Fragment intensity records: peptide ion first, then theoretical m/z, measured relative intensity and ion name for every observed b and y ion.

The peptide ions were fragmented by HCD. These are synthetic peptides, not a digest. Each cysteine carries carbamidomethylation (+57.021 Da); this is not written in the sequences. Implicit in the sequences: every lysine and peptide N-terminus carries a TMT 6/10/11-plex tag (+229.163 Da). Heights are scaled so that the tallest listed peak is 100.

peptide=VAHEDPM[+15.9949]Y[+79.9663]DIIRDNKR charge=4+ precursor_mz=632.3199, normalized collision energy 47
175.119 15 y1
266.692 1 y2++
269.171 31 b3++
323.714 13 y3++
329.239 43 b1
333.692 11 b4++
381.227 4 y4++
381.910 2 y7+++
391.206 30 b5++
400.276 100 b2
439.732 1 b6++
459.278 2 y5++
515.820 2 y6++
532.377 1 y2
537.335 20 b3
572.362 7 y7++
629.875 2 y8++
646.420 6 y3
666.377 5 b4
751.390 2 y9++
761.447 3 y4
781.404 12 b5

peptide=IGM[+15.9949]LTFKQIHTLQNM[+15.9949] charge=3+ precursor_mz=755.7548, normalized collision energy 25
166.053 17 y1
280.096 65 y2
343.254 13 b1
408.155 48 y3
521.239 26 y4
622.286 35 y5
633.388 22 b7++
697.418 26 b8++
753.960 96 b9++
759.345 39 y6
822.489 100 b10++
873.013 65 b11++
929.555 83 b12++
993.584 91 b13++
1000.488 9 y8
1050.606 22 b14++

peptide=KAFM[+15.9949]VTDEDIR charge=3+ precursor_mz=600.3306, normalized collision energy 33
175.119 10 y1
288.203 100 y2
294.218 3 b1++
329.736 4 b2++
403.270 6 b3++
476.788 4 b4++
526.322 2 b5++
532.273 5 y4
576.846 2 b6++
587.428 1 b1
634.360 4 b7++
647.299 1 y5
698.881 2 b8++
748.347 2 y6
756.394 19 b9++
847.416 1 y7

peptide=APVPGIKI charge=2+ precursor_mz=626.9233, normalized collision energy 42
301.207 100 b1
378.763 11 y5++
398.260 22 b2
489.360 26 y2
497.328 30 b3
561.376 3 b7++
651.403 4 b5
659.465 8 y4
756.518 74 y5
764.487 3 b6
855.586 3 y6
952.639 14 y7

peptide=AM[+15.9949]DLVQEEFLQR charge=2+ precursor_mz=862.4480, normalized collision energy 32
175.119 61 y1
301.207 49 b1
303.178 9 y2
416.262 8 y3
448.243 7 b2
563.270 28 b3
563.330 30 y4
676.354 21 b4
692.373 35 y5
775.422 32 b5
903.481 14 b6
949.474 33 y7
1032.523 14 b7
1048.542 25 y8
1161.626 100 y9
1276.653 26 y10
1308.634 11 b9
1421.718 5 b10
1423.689 6 y11
1549.777 6 b11

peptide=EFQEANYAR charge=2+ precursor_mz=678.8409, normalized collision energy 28
175.119 100 y1
246.156 10 y2
359.213 82 b1
409.219 12 y3
523.262 6 y4
594.299 74 y5
634.340 26 b3
723.342 16 y6
763.382 59 b4
834.419 19 b5
851.401 16 y7
948.462 36 b6
998.469 35 y8
1111.526 20 b7
1182.563 27 b8